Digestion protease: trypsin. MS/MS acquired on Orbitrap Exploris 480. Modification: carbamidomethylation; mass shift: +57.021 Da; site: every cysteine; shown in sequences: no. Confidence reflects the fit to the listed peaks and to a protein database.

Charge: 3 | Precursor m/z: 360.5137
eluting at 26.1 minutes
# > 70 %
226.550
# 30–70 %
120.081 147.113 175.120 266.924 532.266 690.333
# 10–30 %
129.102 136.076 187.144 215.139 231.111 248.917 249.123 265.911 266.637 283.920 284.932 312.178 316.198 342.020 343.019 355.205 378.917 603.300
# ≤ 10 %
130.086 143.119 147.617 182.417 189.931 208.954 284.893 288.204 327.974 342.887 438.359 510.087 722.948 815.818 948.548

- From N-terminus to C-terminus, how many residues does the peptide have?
  Number of residues: 9.

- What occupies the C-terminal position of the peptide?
  Arginine, R.

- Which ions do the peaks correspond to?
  {"y1": 175.120, "y2": 312.178, "y4": 532.266, "y4(2+)": 266.637, "y5": 603.300, "y6": 690.333, "a2": 215.139, "F immonium": 120.081, "Y immonium": 136.076}

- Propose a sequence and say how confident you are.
  IEFSAGYHR (confident)